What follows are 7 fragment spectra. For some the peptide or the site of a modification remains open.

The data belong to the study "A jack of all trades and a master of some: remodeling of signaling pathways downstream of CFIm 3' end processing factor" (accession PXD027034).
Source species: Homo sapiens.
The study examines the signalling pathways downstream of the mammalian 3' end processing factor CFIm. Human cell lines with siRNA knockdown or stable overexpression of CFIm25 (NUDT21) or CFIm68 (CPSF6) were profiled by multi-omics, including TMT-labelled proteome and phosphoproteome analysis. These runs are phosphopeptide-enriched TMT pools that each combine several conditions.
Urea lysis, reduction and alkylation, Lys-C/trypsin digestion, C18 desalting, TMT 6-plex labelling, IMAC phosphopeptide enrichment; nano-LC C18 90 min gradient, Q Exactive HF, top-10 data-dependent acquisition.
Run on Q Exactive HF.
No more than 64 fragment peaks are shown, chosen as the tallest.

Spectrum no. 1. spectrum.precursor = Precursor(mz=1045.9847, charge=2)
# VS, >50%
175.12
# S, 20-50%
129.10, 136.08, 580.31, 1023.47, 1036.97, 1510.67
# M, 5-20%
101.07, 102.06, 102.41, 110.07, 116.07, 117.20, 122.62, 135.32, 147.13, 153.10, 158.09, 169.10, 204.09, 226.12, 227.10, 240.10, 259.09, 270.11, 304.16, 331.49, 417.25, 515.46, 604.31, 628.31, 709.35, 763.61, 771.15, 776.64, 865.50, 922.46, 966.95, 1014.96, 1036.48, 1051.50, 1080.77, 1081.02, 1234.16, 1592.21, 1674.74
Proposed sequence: unassigned

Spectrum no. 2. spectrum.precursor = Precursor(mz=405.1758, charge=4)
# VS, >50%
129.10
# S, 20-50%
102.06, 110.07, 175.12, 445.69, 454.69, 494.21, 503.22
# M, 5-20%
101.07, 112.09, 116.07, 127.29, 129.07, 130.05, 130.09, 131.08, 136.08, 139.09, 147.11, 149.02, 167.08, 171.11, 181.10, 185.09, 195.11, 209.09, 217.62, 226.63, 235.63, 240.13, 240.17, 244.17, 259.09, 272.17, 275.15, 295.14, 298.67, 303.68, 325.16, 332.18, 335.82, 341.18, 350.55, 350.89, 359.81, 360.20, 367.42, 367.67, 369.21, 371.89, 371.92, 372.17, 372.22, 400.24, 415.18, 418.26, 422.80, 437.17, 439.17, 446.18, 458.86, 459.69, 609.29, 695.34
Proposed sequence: no confident match

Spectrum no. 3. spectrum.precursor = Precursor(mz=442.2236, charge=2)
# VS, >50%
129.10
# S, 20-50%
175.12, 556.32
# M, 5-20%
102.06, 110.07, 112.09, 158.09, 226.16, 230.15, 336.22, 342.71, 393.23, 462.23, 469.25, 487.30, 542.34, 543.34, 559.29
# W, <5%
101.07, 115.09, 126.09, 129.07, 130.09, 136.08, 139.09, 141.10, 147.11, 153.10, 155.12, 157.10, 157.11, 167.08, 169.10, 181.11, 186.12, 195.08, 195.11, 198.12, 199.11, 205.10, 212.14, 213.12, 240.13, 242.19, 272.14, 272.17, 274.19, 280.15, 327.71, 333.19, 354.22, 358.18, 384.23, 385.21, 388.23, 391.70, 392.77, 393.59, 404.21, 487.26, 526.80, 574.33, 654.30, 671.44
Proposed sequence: unassigned

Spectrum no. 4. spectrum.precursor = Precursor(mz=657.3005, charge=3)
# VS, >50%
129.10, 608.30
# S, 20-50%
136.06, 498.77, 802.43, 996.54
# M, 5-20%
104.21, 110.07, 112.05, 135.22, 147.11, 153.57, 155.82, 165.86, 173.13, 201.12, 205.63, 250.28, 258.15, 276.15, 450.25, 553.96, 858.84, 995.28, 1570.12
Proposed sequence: not identified

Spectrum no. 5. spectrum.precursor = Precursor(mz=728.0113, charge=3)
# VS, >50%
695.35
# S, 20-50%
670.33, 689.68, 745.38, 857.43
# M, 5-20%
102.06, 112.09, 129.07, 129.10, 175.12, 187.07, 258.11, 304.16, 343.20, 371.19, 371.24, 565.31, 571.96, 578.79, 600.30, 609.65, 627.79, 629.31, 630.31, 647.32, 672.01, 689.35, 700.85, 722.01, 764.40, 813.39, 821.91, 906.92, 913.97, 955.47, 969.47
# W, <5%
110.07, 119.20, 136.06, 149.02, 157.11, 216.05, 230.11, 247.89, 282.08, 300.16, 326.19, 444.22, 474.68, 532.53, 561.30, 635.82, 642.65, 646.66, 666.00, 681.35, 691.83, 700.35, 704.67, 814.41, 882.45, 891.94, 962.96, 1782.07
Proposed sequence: no peptide assigned

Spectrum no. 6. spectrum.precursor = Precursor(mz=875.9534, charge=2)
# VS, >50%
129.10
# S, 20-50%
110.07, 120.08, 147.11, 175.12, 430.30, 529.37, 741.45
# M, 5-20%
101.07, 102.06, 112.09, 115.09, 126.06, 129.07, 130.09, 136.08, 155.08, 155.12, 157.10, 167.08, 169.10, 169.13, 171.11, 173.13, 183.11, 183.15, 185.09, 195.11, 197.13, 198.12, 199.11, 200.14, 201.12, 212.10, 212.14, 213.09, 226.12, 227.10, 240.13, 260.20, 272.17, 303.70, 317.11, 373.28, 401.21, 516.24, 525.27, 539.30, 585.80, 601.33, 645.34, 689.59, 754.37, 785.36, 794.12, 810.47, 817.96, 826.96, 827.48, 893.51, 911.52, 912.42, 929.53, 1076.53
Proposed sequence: AKNSDLLTS[+79.9663]PDVGLLK (90%); else AKNSDLLT[+79.9663]SPDVGLLK (5%)
These differ only in where the modification sits.
Modifications: phosphorylation on S9
Calculated mass: 1749.8914 Da
Matched intensity: 40%
Species: Homo sapiens
Marked peaks, assuming the first:
ion	m/z
y1+	147.11
y2+	260.20
y3+	373.28
y4+	430.30
y5+	529.37
y7+	741.45
b2+	200.14
b4+	401.21
b5+	516.24
y1-H2O+	129.10
y1-NH3+	130.09
y8-H3PO4+	810.47
y9-H3PO4+	911.52
b2-NH3+	183.11
prec-H3PO4++	826.96
int. NSD	317.11

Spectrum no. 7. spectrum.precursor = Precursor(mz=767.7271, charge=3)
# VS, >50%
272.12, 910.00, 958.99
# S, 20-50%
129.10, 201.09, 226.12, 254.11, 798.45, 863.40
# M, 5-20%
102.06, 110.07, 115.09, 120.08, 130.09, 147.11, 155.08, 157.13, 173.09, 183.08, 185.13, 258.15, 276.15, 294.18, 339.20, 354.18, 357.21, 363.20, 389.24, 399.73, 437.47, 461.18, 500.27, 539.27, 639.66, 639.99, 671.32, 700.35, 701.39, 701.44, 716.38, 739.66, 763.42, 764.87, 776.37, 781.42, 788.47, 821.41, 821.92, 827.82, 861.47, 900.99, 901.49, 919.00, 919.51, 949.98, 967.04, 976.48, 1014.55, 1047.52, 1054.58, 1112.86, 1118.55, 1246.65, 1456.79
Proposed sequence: EAALPPVS[+79.9663]PLKAALSEEELEK (99%)
Modifications: phosphorylation on S8
Calculated mass: 2300.1553 Da
Matched intensity: 63%
Species: Homo sapiens
Marked peaks:
ion	m/z
y1+	147.11
y2+	276.15
y3+	389.24
y6+	776.37
y7+	863.40
y8+	976.48
y9+	1047.52
y10+	1118.55
y11+	1246.65
y13+	1456.79
y17++	958.99
b2+	201.09
b3+	272.12
y1-H2O+	129.10
y1-NH3+	130.09
y2-H2O+	258.15
y4-H2O+	500.27
y16-H3PO4++	861.47
y17-H3PO4++	910.00
y17-H2O++	949.98
b2-H2O+	183.08
b3-H2O+	254.11
a1+	102.06
a2+	173.09
int. AL-CO	157.13
int. AL	185.13
int. PPV	294.18
int. PPVS[+79.9663]	461.18
int. PPVS[+79.9663]PL	671.32